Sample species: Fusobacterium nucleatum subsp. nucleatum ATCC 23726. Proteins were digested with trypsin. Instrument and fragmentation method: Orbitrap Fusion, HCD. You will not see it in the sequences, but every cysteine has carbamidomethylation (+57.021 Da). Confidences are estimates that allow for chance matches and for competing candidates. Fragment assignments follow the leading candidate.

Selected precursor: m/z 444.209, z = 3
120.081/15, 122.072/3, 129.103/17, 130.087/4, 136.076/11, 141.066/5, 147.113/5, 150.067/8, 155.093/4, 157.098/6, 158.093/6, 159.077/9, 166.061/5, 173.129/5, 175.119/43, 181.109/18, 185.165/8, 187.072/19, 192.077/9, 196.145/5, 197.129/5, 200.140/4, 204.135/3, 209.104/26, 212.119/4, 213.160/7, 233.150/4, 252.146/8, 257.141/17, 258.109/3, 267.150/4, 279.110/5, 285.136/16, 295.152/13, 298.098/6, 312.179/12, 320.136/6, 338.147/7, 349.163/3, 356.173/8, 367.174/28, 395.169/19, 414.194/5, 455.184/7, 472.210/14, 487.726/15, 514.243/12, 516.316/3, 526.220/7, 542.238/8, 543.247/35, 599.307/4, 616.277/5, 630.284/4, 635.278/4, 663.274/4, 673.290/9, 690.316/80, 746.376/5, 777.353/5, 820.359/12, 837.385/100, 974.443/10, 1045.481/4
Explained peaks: 120.081 (immonium F), 129.103 (a2), 157.098 (b2), 158.093 (y1-NH3), 159.077 (internal-GE-CO), 175.119 (y1), 181.109 (internal-AH-CO), 187.072 (internal-GE), 209.104 (internal-AH), 257.141 (internal-HF-CO), 258.109 (internal-GEA), 285.136 (internal-HF), 295.152 (y2-NH3), 298.098 (internal-CH), 312.179 (y2), 320.136 (internal-EAH-H2O), 338.147 (internal-EAH), 349.163 (y8^3+), 356.173 (internal-AHF), 395.169 (internal-GEAH), 455.184 (y3-NH3), 472.210 (y3), 487.726 (y7^2+), 526.220 (y4-NH3), 543.247 (y4), 616.277 (y10^2+), 673.290 (y5-NH3), 690.316 (y5), 820.359 (y6-NH3), 837.385 (y6), 974.443 (y7), 1045.481 (y8)
First choice: VGEAHFFACHR (99%)
Modifications: only the fixed ones; Elemental formula: C59H83N19O15S; Calculated monoisotopic mass: 1329.6037 Da; Matched intensity: 74%; Bond coverage: 10 of 10; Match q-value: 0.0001; From protein: ABC transporter, ATP-binding protein (oppF4, D5RBU9); Stretches of unproven order: none